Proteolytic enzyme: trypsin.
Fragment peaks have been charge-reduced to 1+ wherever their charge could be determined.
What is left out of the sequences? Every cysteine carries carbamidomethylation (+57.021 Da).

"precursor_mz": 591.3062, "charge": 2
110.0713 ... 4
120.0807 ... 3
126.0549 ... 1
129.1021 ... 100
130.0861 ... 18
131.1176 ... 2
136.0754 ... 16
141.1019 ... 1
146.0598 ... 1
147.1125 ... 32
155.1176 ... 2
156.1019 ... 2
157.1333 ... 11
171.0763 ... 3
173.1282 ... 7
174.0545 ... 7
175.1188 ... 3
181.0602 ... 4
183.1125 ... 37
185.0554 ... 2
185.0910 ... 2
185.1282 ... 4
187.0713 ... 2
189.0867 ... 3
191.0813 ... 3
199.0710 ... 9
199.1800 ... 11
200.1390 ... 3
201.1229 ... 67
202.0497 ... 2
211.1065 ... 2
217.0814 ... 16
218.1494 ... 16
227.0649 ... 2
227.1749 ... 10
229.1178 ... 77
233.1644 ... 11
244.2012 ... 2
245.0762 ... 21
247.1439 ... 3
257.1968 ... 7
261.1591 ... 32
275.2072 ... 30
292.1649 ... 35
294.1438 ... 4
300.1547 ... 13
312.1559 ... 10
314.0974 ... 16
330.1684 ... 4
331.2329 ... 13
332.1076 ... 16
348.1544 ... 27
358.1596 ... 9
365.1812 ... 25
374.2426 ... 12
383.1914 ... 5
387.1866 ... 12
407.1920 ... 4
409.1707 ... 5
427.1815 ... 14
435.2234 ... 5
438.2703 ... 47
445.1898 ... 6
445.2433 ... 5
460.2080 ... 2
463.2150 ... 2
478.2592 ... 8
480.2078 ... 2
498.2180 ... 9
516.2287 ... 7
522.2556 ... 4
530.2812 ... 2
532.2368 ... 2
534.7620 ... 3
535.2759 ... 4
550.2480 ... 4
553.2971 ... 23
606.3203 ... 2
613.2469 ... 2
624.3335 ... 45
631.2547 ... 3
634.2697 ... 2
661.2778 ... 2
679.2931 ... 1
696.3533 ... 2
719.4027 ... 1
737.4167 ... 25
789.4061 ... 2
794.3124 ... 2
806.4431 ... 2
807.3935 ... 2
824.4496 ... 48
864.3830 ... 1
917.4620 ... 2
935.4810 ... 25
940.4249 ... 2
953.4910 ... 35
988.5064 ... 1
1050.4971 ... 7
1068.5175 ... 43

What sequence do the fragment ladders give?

The precursor m/z of 591.3062 at charge 2+ translates to a neutral mass of 1180.598 Da.

For the y series, read from the C-terminus and start from water plus a proton (19.018):
y1 147.1125: +128.0947 = K
y2 275.2072: +128.0947 = K
y3 438.2703: +163.0631 = Y
y4 553.2971: +115.0268 = D
y5 624.3335: +71.0364 = A
y6 737.4167: +113.0832 = L/I
y7 824.4496: +87.0329 = S
y8 953.4910: +129.0414 = E
y9 1068.5175: +115.0265 = D
Whole peptide (MH+) minus the last y ion: 113.09 = L/I

Reading the b ions from the N-terminus, with a proton (1.007) as the start:
b2 229.1178: +228.1105 = a gap, perhaps D + L/I, or E + V, or M + P
b3 358.1596: +129.0418 = E
b4 445.1898: +87.0302 = S

The peptide matched here is LDESLADYKK; its mass is calculated as 1180.598 Da. The mass differences alone cannot distinguish L from I.

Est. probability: 99%
Matched peaks: 129.1021 is y1-H2O; 229.1178 is b2; 201.1229 is a2; 824.4496 is y7; 438.2703 is y3; 624.3335 is y5; 1068.5175 is y9; 953.4910 is y8; 292.1649 is int YK; 147.1125 is y1; 275.2072 is y2; 737.4167 is y6; 935.4810 is y8-H2O; 553.2971 is y4; 245.0762 is int DE; 130.0861 is y1-NH3; 314.0974 is int DES-H2O; 217.0814 is int ES; 332.1076 is int DES; 136.0754 is imm. Y; 427.1815 is b4-H2O; 300.1547 is int LAD; 387.1866 is int SLAD; 157.1333 is int LA-CO; 358.1596 is b3; 199.0710 is int ES-H2O; 257.1968 is y2-H2O; 445.1898 is b4; 330.1684 is a3; 185.1282 is int LA; 407.1920 is int DYK; 534.7620 is y9 2+; 189.0867 is int ES-CO; 606.3203 is y5-H2O; 463.2150 is int LADY; 806.4431 is y7-H2O; 227.0649 is int DE-H2O; 187.0713 is int AD; 211.1065 is b2-H2O; 719.4027 is y6-H2O